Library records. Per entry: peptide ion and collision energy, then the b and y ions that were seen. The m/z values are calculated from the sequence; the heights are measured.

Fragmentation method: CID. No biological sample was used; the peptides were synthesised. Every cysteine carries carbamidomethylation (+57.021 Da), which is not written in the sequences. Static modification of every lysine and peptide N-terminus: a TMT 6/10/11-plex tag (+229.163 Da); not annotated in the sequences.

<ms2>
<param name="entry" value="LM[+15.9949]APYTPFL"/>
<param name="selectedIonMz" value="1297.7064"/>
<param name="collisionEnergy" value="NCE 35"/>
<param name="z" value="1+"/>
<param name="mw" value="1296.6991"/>
<mz_array>376.223 477.271 490.290 561.327 658.380 737.387 808.424 821.443 922.491 955.459 1166.612</mz_array>
<intensity_array>1 1 11 21 2 9 5 22 100 3 31</intensity_array>
<label>"y3" "y4" "b2" "b3" "b4" "y6" "y7" "b5" "b6" "y8" "b8"</label>
</ms2>

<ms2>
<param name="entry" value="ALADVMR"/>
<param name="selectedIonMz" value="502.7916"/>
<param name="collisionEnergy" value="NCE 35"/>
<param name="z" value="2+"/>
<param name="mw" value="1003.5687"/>
<mz_array>175.119 301.207 306.159 405.228 414.291 485.328 520.255 591.292 600.355 699.424 704.376 830.464</mz_array>
<intensity_array>10 5 1 80 5 5 1 3 100 21 6 13</intensity_array>
<label>"y1" "b1" "y2" "y3" "b2" "b3" "y4" "y5" "b4" "b5" "y6" "b6"</label>
</ms2>

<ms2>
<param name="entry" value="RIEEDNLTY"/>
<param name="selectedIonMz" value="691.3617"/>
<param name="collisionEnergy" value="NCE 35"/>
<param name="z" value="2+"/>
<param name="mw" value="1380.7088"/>
<mz_array>283.129 379.224 386.271 436.737 493.759 499.355 510.256 550.301 600.825 628.398 757.441 872.468 986.510 1099.594 1200.642</mz_array>
<intensity_array>9 7 3 100 36 2 1 58 90 6 3 19 9 21 4</intensity_array>
<label>"y2" "b4²⁺" "b1" "b5²⁺" "b6²⁺" "b2" "y4" "b7²⁺" "b8²⁺" "b3" "b4" "b5" "b6" "b7" "b8"</label>
</ms2>

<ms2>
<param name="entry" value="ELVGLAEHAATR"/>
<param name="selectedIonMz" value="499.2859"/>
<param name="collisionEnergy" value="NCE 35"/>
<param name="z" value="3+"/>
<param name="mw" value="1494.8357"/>
<mz_array>175.119 209.624 276.167 278.154 342.675 347.204 359.213 378.193 418.241 434.735 463.246 472.297 539.808 555.300 569.322 571.365 575.327 610.845 628.387 661.369 684.342 741.471 755.379 812.508 868.464 925.485 941.551</mz_array>
<intensity_array>7 3 7 78 11 46 3 43 100 13 16 14 99 84 3 17 52 18 79 7 41 57 23 30 1 2 39</intensity_array>
<label>"y1" "y4²⁺" "y2" "y5²⁺" "y6²⁺" "y3" "b1" "y7²⁺" "y4" "y8²⁺" "y9²⁺" "b2" "b8²⁺" "y5" "y11²⁺" "b3" "b9²⁺" "b10²⁺" "b4" "b11²⁺" "y6" "b5" "y7" "b6" "y8" "y9" "b7"</label>
</ms2>

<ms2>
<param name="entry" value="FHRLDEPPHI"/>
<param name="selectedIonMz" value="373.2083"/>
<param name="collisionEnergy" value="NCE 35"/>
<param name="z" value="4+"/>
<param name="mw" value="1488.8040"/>
<mz_array>132.102 224.138 232.137 257.652 261.832 269.161 300.175 335.703 343.189 375.540 377.239 392.245 407.891 449.758 453.577 463.266 488.764 514.298 562.806 592.309 611.333</mz_array>
<intensity_array>5 3 6 3 1 4 100 13 51 4 2 1 1 13 36 19 6 40 19 4 5</intensity_array>
<label>"y1" "b3³⁺" "y4²⁺" "b2²⁺" "b4³⁺" "y2" "b5³⁺" "b3²⁺" "b6³⁺" "b7³⁺" "b1" "b4²⁺" "b8³⁺" "b5²⁺" "b9³⁺" "y4" "y8²⁺" "b2" "b7²⁺" "y5" "b8²⁺"</label>
</ms2>

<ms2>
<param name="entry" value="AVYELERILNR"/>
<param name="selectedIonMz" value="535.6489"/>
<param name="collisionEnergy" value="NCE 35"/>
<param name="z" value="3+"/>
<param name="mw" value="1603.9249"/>
<mz_array>175.119 289.162 301.207 336.219 400.276 402.246 457.283 515.330 521.804 545.808 563.339 602.350 603.336 652.870 658.892 671.431 692.382 715.914 805.466 913.558 934.508</mz_array>
<intensity_array>15 10 9 28 48 26 90 45 20 23 19 13 12 6 15 2 70 100 13 2 12</intensity_array>
<label>"y1" "y2" "b1" "y5²⁺" "b2" "y3" "y7²⁺" "y4" "y8²⁺" "b7²⁺" "b3" "b8²⁺" "y9²⁺" "y10²⁺" "b9²⁺" "y5" "b4" "b10²⁺" "b5" "y7" "b6"</label>
</ms2>

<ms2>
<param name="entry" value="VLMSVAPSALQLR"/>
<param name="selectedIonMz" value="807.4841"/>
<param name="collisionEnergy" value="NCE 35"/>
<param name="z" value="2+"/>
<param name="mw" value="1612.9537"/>
<mz_array>288.203 329.239 416.262 442.323 529.346 573.363 600.383 643.368 660.395 687.415 759.464 784.468 830.501 855.505 927.553 954.573 1014.586 1041.605 1085.623 1172.646 1198.707 1285.730 1326.765 1439.849</mz_array>
<intensity_array>1 49 5 56 4 55 4 2 49 3 56 100 96 91 1 35 5 72 10 70 10 92 9 10</intensity_array>
<label>"y2" "b1" "y3" "b2" "y4" "b3" "y5" "y12²⁺" "b4" "y6" "b5" "y7" "b6" "y8" "b7" "y9" "b8" "y10" "b9" "y11" "b10" "y12" "b11" "b12"</label>
</ms2>

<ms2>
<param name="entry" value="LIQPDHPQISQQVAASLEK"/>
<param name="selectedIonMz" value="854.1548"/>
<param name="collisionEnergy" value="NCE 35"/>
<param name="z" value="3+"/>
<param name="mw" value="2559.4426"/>
<mz_array>343.254 376.276 456.338 467.271 473.792 505.318 515.798 537.821 584.397 601.851 618.402 636.369 645.367 681.450 701.909 705.434 743.914 765.938 776.472 796.477 807.944 814.464 847.509 882.994 933.536 940.507 946.577 972.031 1028.573 1030.588 1053.063 1074.636 1093.094 1109.605 1158.647 1202.694 1271.731 1289.726 1358.763 1402.810 1486.822 1530.869 1627.922</mz_array>
<intensity_array>13 50 16 1 7 51 7 2 30 3 40 43 3 8 7 88 17 5 77 48 79 71 45 18 100 3 48 36 14 3 2 27 37 11 7 40 8 32 2 11 2 2 3</intensity_array>
<label>"b1" "y1" "b2" "b6²⁺" "y7²⁺" "y2" "b7²⁺" "y8²⁺" "b3" "y9²⁺" "y3" "b9²⁺" "y10²⁺" "b4" "y11²⁺" "y4" "b11²⁺" "y12²⁺" "y5" "b5" "b12²⁺" "y13²⁺" "y6" "y14²⁺" "b6" "y15²⁺" "y7" "b16²⁺" "b17²⁺" "b7" "y17²⁺" "y8" "b18²⁺" "y18²⁺" "b8" "y9" "b9" "y10" "b10" "y11" "b11" "y12" "y13"</label>
</ms2>